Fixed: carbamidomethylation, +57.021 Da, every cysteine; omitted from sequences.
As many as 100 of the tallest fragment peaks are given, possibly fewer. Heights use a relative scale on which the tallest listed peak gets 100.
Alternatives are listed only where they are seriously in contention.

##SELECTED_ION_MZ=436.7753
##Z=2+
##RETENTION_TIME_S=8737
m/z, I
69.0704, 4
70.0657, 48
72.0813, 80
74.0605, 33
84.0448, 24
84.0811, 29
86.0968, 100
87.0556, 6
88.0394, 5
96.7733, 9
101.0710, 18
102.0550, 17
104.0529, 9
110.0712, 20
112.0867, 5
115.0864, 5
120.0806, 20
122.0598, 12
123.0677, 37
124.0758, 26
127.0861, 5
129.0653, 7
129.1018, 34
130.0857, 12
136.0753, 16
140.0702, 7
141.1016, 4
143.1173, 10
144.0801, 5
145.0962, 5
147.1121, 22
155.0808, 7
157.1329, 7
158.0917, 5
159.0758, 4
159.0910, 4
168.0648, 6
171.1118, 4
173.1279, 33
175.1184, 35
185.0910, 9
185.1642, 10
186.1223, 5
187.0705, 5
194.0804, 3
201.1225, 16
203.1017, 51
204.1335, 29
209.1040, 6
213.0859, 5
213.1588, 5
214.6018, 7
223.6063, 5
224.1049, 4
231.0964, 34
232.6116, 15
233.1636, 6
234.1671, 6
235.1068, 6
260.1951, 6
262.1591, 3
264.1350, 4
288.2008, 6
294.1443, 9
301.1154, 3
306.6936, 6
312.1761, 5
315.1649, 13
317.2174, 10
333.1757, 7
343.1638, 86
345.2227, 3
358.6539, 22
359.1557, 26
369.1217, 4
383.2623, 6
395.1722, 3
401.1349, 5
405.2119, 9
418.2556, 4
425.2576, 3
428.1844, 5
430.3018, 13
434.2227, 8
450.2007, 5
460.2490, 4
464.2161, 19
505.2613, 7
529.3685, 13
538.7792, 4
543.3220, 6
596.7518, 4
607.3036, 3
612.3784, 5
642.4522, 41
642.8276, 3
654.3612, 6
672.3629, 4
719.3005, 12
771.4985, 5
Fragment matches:
mz,ion
147.1121,y1 +K
260.1951,y2 +L
317.2174,y3 +G
430.3018,y4 +L
529.3685,y5 +V
642.4522,y6 +L
771.4985,y7 +E
231.0964,b2 +TE
129.1018,y1-H2O
130.0857,y1-NH3
213.0859,b2-H2O
74.0605,a1
203.1017,a2
383.2623,internal LVLG
72.0813,imm(V)
84.0448,imm(E-H2O)
84.0811,imm(K-NH3)
86.0968,imm(L/I)
102.0550,imm(E)
Best match: TELVLGLK (0.99)
Mods: none; Calculated mass: 871.5379 Da; Mass error: -2.1 ppm; Explained intensity: 39%; Bonds covered: 7 of 7; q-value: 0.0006

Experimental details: The sample: organism: Synechococcus; treatment: cyanophage infection. Cleaved with trypsin. Instrument: Q Exactive (fragmentation by HCD).